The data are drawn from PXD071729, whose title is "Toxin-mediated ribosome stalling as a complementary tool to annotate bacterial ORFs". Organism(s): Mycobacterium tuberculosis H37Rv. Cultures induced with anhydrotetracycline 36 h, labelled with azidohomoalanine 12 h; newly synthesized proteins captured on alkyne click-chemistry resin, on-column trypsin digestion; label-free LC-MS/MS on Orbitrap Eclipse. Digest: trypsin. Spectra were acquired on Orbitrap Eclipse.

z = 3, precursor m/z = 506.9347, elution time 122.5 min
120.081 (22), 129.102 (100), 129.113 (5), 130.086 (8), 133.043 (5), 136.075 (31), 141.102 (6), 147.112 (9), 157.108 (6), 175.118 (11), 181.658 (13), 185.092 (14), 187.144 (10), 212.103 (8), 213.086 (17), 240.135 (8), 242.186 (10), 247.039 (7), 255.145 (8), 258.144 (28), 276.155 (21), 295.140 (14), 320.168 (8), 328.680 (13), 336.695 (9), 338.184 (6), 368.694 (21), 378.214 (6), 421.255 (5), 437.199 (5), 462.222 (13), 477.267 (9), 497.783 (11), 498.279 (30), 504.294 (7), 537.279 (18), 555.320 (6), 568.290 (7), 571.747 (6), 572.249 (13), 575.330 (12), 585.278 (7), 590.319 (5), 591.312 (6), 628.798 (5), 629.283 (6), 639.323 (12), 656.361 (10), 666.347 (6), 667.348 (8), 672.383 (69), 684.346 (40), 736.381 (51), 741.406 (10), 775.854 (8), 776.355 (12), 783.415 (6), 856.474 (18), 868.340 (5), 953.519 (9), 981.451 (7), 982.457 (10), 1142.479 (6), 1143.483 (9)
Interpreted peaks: y1 = 175.118; y3 = 421.255; y4 = 568.290; y5 = 639.323; y5++ = 320.168; y6 = 736.381; y6++ = 368.694; y10++ = 591.312; b3 = 338.184; b5 = 537.279; b6 = 684.346; b7 = 783.415; y1-H2O = 157.108; y4-CH4SO = 504.294; y5-CH4SO = 575.330; y6-CH4SO = 672.383; y6-CH4SO++ = 336.695; imm. F = 120.081; imm. R = 129.113
Assignment: VTHAQFVPAM(ox)FVR
Conf.: 99%
Alternative assignments: none close
Formula: C70H107N19O17S | Intensity explained: 36% | Bonds covered: 8 of 12 | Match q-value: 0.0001 | From protein: Probable fatty-acid-CoA ligase FadD4 (Fatty-acid-CoA synthetase) (Fatty-acid-CoA synthase) (fadD4, P96396) | Taxon: Mycobacterium tuberculosis